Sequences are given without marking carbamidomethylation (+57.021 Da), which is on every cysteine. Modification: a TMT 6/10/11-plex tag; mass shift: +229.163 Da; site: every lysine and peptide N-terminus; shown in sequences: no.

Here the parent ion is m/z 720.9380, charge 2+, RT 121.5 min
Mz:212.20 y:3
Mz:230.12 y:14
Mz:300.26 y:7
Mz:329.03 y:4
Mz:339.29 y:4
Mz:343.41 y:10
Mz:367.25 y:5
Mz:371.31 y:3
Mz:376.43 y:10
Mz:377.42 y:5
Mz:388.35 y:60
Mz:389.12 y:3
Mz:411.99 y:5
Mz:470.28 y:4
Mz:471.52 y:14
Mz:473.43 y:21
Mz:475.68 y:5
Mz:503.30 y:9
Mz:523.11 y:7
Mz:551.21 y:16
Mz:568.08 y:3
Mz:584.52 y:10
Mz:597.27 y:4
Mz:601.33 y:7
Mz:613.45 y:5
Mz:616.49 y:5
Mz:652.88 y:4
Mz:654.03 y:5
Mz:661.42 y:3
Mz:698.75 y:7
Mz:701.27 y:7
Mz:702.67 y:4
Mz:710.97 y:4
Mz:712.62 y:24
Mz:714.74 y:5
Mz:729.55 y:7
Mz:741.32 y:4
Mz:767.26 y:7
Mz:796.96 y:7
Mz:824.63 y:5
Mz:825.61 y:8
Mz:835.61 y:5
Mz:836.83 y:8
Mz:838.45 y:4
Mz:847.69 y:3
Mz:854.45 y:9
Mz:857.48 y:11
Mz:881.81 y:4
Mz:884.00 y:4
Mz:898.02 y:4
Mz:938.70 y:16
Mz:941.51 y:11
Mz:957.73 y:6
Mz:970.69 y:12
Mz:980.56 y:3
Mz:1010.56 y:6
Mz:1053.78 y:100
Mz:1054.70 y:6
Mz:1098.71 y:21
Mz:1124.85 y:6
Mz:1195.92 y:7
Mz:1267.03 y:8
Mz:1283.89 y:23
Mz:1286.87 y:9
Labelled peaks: 388.35 [y4], 503.30 [y5 +D], 616.49 [y6 +L], 729.55 [y7 +L], 857.48 [y8 +Q], 970.69 [y9 +L], 1098.71 [y10 +Q], 343.41 [b1 +L], 471.52 [b2 +Q], 584.52 [b3 +L], 825.61 [b5 +QL], 938.70 [b6 +L], 1053.78 [b7 +D], 1124.85 [b8 +A], 1195.92 [b9 +A], 371.31 [y4-NH3], 1054.70 [b7 13C]
Best candidate: LQLQLLDAAAR
Probability correct: 99%
Elemental formula: C61[13C]4H114N17[15N]O18
Monoisotopic mass: 1439.8663 Da
Precursor mass error: -3.4 ppm
Backbone bonds with an ion: 9 of 10
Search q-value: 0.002
Taxon: Mus musculus
Measured neutral mass: 1439.861 Da
Specificity: one end was not made by the enzyme
Order not fixed by the main ion series: A10-R11

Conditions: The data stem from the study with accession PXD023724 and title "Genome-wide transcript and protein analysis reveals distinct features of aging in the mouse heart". Derived from Mus musculus. Recorded for this sample: strain: Diversity Outbred; material: heart; mixed in run: 10 mice of ages 6, 12 and 18 months, both sexes. The digest was prepared with trypsin. Instrument = Orbitrap Fusion; fragmentation = CID. Fragment masses are of low resolution, good to about 0.5 m/z.